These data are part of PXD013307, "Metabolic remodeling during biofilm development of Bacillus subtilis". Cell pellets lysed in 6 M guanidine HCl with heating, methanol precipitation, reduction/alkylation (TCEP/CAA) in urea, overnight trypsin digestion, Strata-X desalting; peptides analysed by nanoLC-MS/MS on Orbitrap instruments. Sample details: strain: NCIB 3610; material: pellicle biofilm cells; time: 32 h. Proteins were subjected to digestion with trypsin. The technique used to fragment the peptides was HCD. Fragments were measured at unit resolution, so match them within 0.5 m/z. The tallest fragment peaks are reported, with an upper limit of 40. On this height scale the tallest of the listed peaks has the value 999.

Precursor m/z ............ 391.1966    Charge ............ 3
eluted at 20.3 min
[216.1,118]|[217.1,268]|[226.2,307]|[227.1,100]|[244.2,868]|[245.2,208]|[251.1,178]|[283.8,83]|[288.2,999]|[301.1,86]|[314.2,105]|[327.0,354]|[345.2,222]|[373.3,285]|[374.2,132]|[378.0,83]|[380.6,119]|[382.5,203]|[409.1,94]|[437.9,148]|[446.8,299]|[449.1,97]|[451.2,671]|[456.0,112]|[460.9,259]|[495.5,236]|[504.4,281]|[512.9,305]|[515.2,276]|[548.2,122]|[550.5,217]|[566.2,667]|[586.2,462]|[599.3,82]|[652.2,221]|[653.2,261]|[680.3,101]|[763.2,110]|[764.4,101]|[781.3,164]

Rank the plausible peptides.
FNEEHGITPK - 99%

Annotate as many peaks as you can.
226.2 (y2-H2O), 244.2 (y2), 327.0 (y6 2+), 345.2 (y3), 456.0 (y8 2+ or b8-H2O 2+), 512.9 (y9 2+), 515.2 (y5), 652.2 (y6), 781.3 (y7)

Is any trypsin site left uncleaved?
No missed cleavages.

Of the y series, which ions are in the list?
y2, y3, y5, y6, y7 and y9.